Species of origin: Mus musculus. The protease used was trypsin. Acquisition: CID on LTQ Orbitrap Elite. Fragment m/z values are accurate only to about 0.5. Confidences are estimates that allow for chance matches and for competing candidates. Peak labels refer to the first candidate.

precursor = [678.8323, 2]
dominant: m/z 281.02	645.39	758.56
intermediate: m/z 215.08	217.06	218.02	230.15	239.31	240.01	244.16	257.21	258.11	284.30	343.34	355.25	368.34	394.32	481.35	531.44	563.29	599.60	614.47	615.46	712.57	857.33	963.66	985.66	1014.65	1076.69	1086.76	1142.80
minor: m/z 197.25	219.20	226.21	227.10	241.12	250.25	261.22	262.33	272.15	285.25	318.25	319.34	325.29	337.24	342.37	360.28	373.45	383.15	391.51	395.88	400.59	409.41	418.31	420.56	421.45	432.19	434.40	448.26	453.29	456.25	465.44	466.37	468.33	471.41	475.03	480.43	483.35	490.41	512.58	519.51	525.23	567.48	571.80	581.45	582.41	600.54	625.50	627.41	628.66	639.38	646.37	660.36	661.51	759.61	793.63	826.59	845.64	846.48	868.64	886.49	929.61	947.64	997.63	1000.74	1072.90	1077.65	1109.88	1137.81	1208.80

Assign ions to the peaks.
394.32 y3 +IM[Oxidation]D, 531.44 y4 +H, 645.39 y5 +N, 758.56 y6 +I, 886.49 y7 +Q, 1014.65 y8 +Q, 1142.80 y9 +Q, 571.80 y9^2, 628.66 y10^2 +L, 343.34 b3 +TLQ, 471.41 b4 +Q, 599.60 b5 +Q, 712.57 b6 +I, 826.59 b7 +N, 963.66 b8 +H, 1076.69 b9 +I, 627.41 y5-H2O, 997.63 y8-NH3, 197.25 b2-H2O, 325.29 b3-H2O, 581.45 b5-H2O, 600.54 b5 13C, 646.37 y5 13C, 759.61 y6 13C, 1077.65 b9 13C

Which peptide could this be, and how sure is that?
TLQQQINHIM[Oxidation]D
Probability correct: 99%

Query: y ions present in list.
y3, y4, y5, y6, y7, y8, y9 and y10.